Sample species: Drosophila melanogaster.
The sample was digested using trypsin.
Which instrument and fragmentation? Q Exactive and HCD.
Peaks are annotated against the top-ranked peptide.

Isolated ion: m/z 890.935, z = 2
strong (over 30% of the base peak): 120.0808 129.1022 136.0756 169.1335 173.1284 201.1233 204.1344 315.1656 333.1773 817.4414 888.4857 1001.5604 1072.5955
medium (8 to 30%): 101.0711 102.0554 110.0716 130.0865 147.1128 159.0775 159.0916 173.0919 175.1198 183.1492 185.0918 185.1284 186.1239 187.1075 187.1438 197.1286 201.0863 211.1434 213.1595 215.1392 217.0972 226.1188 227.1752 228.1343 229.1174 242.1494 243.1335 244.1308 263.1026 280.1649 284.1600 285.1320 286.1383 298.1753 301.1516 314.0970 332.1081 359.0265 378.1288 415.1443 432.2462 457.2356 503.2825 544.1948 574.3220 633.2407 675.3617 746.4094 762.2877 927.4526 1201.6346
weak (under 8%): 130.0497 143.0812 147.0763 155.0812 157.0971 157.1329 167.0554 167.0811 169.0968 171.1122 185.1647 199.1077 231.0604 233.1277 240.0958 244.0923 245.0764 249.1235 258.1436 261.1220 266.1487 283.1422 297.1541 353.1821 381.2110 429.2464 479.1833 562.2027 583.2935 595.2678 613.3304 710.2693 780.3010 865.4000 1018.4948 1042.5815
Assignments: 147.1128 is y1, 204.1344 is y2, 333.1773 is y3, 432.2462 is y4, 503.2825 is y5, 574.3220 is y6, 675.3617 is y7, 746.4094 is y8, 817.4414 is y9, 888.4857 is y10, 1001.5604 is y11, 1072.5955 is y12, 1201.6346 is y13, 263.1026 is b2, 378.1288 is b3, 479.1833 is b4, 780.3010 is b7, 129.1022 is y1-18, 130.0865 is y1-17, 186.1239 is y2-18, 187.1075 is y2-17, 315.1656 is y3-18, 762.2877 is b7-18, 226.1188 is int AAT-18, 242.1494 is int AAV, 244.1308 is int AAT, 286.1383 is int VEG, 314.0970 is int N[+0.9840]DT-18, 332.1081 is int N[+0.9840]DT, 102.0554 is immonium E, 120.0808 is immonium F
Possible identities:
* FN[+0.9840]DTTEALAAATAAVEGK, 98%
Modified residues: deamidation on N2 | Chemical formula: C76H121N19O30 | Monoisotopic mass: 1779.8527 Da | Share of listed intensity explained: 46% | Cleavages seen: 16 of 17 | Neutral mass: 1779.855 Da